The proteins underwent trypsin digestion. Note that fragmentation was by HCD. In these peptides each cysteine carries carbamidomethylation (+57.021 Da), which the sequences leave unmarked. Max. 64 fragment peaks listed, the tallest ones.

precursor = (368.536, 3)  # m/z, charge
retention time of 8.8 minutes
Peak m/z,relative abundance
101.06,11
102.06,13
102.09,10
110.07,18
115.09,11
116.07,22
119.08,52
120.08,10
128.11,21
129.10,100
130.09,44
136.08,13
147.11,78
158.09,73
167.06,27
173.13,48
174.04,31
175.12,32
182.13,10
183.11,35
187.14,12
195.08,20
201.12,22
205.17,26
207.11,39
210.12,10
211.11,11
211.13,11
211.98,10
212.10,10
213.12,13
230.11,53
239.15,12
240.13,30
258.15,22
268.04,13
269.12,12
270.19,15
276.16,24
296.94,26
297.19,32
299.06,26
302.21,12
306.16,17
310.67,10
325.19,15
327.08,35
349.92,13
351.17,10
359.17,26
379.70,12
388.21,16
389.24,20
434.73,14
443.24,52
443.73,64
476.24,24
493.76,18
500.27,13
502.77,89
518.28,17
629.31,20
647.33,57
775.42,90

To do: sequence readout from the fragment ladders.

A precursor at m/z 368.536 with charge 3+ means a neutral mass of 1102.586 Da.

Series: y; read from: C-terminus; start: water plus a proton (19.018):
y1 147.11: +128.09 = K
y2 276.16: +129.05 = E
y3 389.24: +113.08 = L/I
y4 518.28: +129.04 = E
y5 647.33: +129.05 = E
y6 775.42: +128.09 = K
MH+ exceeds the last y ion by 328.17, corresponding to a gap of unknown composition

Combined: [gap 328.17]KEELEK. These steps give only the mass of each gap. Read L as L or I.

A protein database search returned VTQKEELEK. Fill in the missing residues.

Gap 328.17 -> VTQ (328.175)
Total: 1102.587 Da calculated, 1102.586 Da from the precursor.

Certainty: 0.99
Assignments: 129.10: y1-H2O | 775.42: y6 | 502.77: y8++ | 147.11: y1 | 443.73: y7-NH3++ | 647.33: y5 | 230.11: int(TQ) | 443.24: y7-H2O++ | 173.13: a2 | 130.09: y1-NH3 | 183.11: b2-H2O | 276.16: y2 | 201.12: b2 | 258.15: y2-H2O | 629.31: y5-H2O | 389.24: y3 | 493.76: y8-H2O++ | 518.28: y4 | 388.21: y6++ | 500.27: y4-H2O | 102.06: E immonium | 379.70: y6-NH3++ | 212.10: int(TQ-H2O)